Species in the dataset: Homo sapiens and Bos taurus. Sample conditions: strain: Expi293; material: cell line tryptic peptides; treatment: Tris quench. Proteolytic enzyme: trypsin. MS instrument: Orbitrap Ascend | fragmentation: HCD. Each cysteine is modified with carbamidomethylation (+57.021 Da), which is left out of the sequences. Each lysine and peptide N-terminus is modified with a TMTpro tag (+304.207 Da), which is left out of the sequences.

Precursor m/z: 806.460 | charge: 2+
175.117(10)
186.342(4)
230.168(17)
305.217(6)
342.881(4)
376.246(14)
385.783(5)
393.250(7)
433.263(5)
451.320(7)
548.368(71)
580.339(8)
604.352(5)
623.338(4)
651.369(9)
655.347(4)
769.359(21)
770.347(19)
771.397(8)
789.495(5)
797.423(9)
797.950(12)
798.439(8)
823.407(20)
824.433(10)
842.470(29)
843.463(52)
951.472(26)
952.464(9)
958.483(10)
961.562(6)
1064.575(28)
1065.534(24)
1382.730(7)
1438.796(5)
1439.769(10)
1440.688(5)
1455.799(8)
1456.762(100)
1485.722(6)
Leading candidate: AGFAGDQIPK (99%)
Mods: only the fixed ones
Molecular formula: C61[13C]14H120N14[15N]4O20
Theoretical neutral mass: 1610.9277 Da
Explained intensity: 34%
Bonds covered: 8 of 9
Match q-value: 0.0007
Order taken from the database: G5-D6
Annotation:
175.117(10) = ?
186.342(4) = ?
230.168(17) = ?
305.217(6) = ?
342.881(4) = ?
376.246(14) = b1
385.783(5) = ?
393.250(7) = ?
433.263(5) = b2
451.320(7) = y1
548.368(71) = y2
580.339(8) = b3
604.352(5) = ?
623.338(4) = ?
651.369(9) = b4
655.347(4) = ?
769.359(21) = ?
770.347(19) = ?
771.397(8) = ?
789.495(5) = y4
797.423(9) = ?
797.950(12) = p-NH3^2+
798.439(8) = ?
823.407(20) = b6
824.433(10) = ?
842.470(29) = ?
843.463(52) = ?
951.472(26) = b7
952.464(9) = ?
958.483(10) = ?
961.562(6) = y6
1064.575(28) = b8
1065.534(24) = ?
1382.730(7) = ?
1438.796(5) = ?
1439.769(10) = ?
1440.688(5) = ?
1455.799(8) = ?
1456.762(100) = ?
1485.722(6) = ?